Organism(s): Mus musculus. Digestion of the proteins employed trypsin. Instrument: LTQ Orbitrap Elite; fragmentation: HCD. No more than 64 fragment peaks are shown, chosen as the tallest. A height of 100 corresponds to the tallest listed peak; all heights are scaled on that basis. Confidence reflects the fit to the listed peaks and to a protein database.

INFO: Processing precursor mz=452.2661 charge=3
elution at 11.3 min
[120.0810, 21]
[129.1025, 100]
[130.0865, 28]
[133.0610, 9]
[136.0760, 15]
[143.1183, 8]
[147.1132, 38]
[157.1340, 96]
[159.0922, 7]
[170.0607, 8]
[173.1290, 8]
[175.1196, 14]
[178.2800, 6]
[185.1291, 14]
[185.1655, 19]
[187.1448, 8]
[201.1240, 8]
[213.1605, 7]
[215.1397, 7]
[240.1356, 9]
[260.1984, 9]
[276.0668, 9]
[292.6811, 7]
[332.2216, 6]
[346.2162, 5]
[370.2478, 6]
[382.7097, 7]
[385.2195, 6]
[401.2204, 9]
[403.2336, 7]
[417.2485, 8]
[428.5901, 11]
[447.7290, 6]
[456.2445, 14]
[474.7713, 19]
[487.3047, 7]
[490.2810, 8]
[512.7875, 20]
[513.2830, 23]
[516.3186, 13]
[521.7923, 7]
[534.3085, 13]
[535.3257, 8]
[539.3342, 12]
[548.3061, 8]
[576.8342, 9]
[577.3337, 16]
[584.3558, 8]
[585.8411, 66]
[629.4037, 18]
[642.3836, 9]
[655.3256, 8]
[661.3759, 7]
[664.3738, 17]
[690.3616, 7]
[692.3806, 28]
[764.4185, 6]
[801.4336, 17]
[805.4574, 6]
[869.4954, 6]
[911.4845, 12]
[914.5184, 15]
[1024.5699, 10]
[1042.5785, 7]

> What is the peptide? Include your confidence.
AIKQIHEQFIK 0.99

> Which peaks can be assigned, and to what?
147.11 y1+ +K, 260.20 y2+ +I, 535.33 y4+ +QF, 664.37 y5+ +E, 801.43 y6+ +H, 401.22 y6++, 914.52 y7+ +I, 1042.58 y8+ +Q, 521.79 y8++, 585.84 y9++ +K, 642.38 y10++ +I, 428.59 y10+++, 185.13 b2+ +AI, 346.22 b6++, 474.77 b8++ +EQ, 548.31 b9++ +F, 129.10 y1-H2O+, 130.09 y1-NH3+, 1024.57 y8-H2O+, 512.79 y8-H2O++, 513.28 y8-NH3++, 576.83 y9-H2O++, 157.13 a2+, 370.25 int(IKQ), 120.08 Imm-F